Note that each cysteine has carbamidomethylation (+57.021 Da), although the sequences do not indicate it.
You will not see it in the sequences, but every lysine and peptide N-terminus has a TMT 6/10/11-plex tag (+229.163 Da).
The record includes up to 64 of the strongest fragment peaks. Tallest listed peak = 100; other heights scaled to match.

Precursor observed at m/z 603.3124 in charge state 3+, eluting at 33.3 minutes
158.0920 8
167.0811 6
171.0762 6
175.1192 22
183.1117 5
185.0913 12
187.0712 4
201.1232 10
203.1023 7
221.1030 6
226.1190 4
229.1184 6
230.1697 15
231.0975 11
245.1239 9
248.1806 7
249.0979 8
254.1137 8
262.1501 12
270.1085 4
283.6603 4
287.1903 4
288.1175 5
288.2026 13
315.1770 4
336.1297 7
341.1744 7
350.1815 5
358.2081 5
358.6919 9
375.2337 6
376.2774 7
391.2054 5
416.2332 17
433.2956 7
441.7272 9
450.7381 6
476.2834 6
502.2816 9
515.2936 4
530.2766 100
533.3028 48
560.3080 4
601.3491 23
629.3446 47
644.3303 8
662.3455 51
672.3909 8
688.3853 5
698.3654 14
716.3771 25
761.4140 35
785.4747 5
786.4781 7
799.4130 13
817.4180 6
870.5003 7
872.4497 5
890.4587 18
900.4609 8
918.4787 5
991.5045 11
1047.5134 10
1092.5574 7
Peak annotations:
y(1)-NH3	158.0920
y(1)	175.1192
internal LS-H2O	183.1117
internal TT-H2O	185.0913
internal EG	187.0712
internal LS	201.1232
internal TT	203.1023
internal EV	229.1184
whole tag	230.1697
internal TE	231.0975
y(2)-NH3	245.1239
y(2)	262.1501
internal EGT-H2O	270.1085
b(1)	287.1903
internal EGT	288.1175
y(3)-NH3	358.2081
y(3)	375.2337
b(2)	416.2332
y(4)	476.2834
a(3)	502.2816
y(5)-H2O	515.2936
b(3)	530.2766
y(5)	533.3028
a(4)	601.3491
b(4)	629.3446
y(6)-H2O	644.3303
y(6)	662.3455
a(5)	688.3853
b(5)-H2O	698.3654
b(5)	716.3771
y(7)	761.4140
b(6)-H2O	799.4130
b(6)	817.4180
y(8)-H2O	872.4497
y(8)	890.4587
b(7)-H2O	900.4609
b(7)	918.4787
y(9)	991.5045
b(8)	1047.5134
y(10)	1092.5574
First choice: GENVSTTEVEGTLSR
Estimated confidence: near certain, 99%
Modified residues: only the fixed ones; Formula: C71[13C]4H127N20[15N]O30; Matched intensity: 80%; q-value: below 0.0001; Precursor neutral mass: 1806.915 Da; Residues whose order the peaks leave open: none

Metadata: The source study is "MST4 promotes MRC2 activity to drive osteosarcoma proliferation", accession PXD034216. Sample species: Homo sapiens. Recorded for this sample: strain: SaOS-2; material: osteosarcoma cells; tmt mix: MST4 overexpression and empty vector control, three replicates each. Proteins were cut into peptides with trypsin. Tandem mass spectra were obtained on Orbitrap Fusion by means of HCD fragmentation.